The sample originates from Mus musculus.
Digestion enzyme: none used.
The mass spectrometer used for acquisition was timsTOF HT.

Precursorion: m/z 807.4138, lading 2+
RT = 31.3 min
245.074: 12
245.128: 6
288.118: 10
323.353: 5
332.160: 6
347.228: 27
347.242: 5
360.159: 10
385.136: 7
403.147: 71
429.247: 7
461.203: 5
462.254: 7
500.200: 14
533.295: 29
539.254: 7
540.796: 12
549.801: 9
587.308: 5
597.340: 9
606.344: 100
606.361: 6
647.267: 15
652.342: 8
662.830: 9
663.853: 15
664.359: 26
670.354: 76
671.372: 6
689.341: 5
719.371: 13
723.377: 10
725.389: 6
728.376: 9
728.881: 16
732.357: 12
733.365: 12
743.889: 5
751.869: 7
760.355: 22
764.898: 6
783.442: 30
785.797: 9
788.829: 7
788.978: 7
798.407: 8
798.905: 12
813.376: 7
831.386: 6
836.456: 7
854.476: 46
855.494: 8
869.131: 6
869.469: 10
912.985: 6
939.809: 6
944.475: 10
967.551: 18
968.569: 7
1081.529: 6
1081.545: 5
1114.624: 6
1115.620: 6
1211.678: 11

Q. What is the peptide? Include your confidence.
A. SAEDPFIAIHADSKL (confidence 99%)

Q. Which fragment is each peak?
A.
606.344,y11++
670.354,y6
403.147,b4
854.476,y8
783.442,y7
533.295,y5
347.228,y3
760.355,b7
967.551,y9
728.881,y13++ isotope
647.267,b6
663.853,y12++
500.200,b5
719.371,y13-H2O++
733.365,b14-NH3++
732.357,a7
798.905,parent-NH3++
1211.678,y11
944.475,b9
288.118,b3
597.340,y11-H2O++
728.376,y13++
798.407,parent-H2O++
652.342,y6-H2O
836.456,y8-H2O
429.247,internal PFIA
462.254,y4
385.136,b4-H2O
813.376,b8-H2O
831.386,b8
1115.620,y10 isotope
1081.529,b10
245.128,internal PF
1114.624,y10

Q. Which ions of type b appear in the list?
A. b3, b4, b5, b6, b7, b8, b9 and b10.

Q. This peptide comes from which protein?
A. Pancreatic alpha-amylase 2a5 (Amy2a5, P00688), residues 494 to 508 (shared; other genes: 2).

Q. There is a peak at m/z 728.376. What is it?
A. m/z 728.376 is identified as y13++, representing the last 13 residues (EDPFIAIHADSKL), charge 2+.

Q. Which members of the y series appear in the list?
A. y3, y4, y5, y6, y7, y8, y9, y10, y11, y12 and y13.